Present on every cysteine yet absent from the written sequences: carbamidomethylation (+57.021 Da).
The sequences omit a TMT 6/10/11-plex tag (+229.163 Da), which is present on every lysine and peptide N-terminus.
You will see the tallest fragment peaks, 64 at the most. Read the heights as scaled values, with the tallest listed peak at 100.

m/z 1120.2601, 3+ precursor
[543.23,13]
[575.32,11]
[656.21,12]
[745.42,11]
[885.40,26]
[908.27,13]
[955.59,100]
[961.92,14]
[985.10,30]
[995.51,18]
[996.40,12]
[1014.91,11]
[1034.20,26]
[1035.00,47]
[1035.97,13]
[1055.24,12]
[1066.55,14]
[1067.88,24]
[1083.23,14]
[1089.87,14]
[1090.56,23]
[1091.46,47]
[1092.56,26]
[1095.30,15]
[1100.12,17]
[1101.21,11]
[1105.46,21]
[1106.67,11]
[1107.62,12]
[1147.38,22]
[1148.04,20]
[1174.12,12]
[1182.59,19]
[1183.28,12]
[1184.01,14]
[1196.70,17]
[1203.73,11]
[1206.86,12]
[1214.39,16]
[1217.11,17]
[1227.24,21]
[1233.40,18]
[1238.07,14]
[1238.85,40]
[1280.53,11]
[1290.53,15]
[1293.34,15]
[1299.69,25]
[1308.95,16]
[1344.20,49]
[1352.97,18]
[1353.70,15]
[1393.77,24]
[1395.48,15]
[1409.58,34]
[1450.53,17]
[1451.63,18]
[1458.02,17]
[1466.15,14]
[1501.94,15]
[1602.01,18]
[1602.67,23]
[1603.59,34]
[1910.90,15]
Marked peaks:
| m/z | ion |
|---|---|
| 575.32 | y3 +QAK |
| 745.42 | y5 +AV |
| 995.51 | y7 +SY |
| 1066.55 | y8 +A |
| 1035.00 | y17^2+ |
| 1238.07 | y20^2+ +EIY |
| 543.23 | b3 +EAI |
| 885.40 | b6 +LND |
| 1290.53 | b9 +EIY |
| 1450.53 | b10 +C |
| 1034.20 | b16^2+ |
| 1090.56 | b17^2+ +L |
| 1147.38 | b18^2+ +L |
| 1182.59 | b19^2+ +A |
| 1217.11 | b20-18^2+ |
| 996.40 | y7 M+1 |
| 1451.63 | b10 M+1 |
Candidate peptides:
#1 EAILNDEIYCPPETAVLLASYAVQAK, carrying a sodium ion in place of a proton (+21.982 Da) at an undetermined site 40%
Observed mass: 3357.758 Da

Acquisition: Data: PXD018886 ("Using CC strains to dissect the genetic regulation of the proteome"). In terms of species, the sample is from Mus musculus. The enzyme used for digestion was trypsin. Data were collected with CID fragmentation on Orbitrap Fusion Lumos. Fragment tolerance: 0.5 m/z.